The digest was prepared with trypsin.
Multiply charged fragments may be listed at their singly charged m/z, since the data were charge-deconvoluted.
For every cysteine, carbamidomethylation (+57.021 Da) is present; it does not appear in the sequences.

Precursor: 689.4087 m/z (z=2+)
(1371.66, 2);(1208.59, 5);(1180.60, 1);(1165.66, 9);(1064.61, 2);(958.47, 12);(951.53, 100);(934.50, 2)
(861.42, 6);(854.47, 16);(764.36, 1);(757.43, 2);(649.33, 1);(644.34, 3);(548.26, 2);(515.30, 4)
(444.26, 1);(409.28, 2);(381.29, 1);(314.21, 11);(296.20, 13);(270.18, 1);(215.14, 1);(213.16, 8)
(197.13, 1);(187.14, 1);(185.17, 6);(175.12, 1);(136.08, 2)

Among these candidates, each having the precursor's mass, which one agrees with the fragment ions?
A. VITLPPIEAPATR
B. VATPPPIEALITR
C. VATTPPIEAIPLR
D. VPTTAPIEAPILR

VITLPPIEAPATR, listed as A.

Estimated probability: 99%
Matched peaks: 175.12 (y1) | 444.26 (y4) | 515.30 (y5) | 644.34 (y6) | 757.43 (y7) | 854.47 (y8) | 951.53 (y9) | 1064.61 (y10) | 1165.66 (y11) | 213.16 (b2) | 314.21 (b3) | 934.50 (y9-NH3) | 296.20 (b3-H2O) | 409.28 (b4-H2O) | 185.17 (a2) | 187.14 (int(IT-CO)) | 197.13 (int(IT-H2O)) | 215.14 (int(IT))